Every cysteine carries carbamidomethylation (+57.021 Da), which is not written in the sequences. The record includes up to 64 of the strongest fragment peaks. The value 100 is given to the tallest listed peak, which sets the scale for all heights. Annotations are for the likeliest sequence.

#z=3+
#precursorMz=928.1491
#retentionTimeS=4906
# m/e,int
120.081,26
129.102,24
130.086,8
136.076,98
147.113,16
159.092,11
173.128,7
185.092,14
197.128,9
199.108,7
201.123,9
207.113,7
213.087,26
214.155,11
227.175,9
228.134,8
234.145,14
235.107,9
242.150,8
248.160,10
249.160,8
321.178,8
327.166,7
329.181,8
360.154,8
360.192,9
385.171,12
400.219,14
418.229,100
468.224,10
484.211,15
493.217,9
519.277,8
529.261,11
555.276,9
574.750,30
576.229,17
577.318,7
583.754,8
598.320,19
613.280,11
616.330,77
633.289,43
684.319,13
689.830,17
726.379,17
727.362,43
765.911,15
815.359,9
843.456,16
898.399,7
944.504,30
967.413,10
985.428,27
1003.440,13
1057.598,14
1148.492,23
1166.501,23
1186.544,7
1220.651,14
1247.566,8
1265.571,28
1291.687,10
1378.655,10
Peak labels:
129.102: y1-H2O
130.086: y1-NH3
136.076: imm. Y
147.113: y1
173.128: int. TV-CO
185.092: int. PS
199.108: int. PT
201.123: int. TV
207.113: int. AY-CO
227.175: int. LL
228.134: a3
234.145: y2
235.107: int. AY
321.178: y3
327.166: b4
329.181: int. TVQ
385.171: int. PSAE
400.219: y4-H2O
418.229: y4
519.277: y5
555.276: b6
598.320: y6-H2O
613.280: int. PSAEVE
616.330: y6
684.319: b7
726.379: y7-H2O
727.362: y7-NH3
815.359: b8
843.456: y8
898.399: b9-H2O
944.504: y9
985.428: b10-H2O
1003.440: b10
1057.598: y10
1148.492: b11-H2O
1166.501: b11
1220.651: y11
1247.566: b12-H2O
1265.571: b12
1291.687: y12
1378.655: b13
Proposed peptides:
- APSAEVEMTSYVLLAYLTVQPTPSSK - secure, 98%
Chemical formula: C125H200N28O41S | Theoretical neutral mass: 2781.4146 Da | Precursor error: +3.9 ppm | Residues whose order the peaks leave open: A1-A4, E5-V6, T9-S10, V19-Q20

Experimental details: Protease for the digest: trypsin. Mass spectrometer: Q Exactive.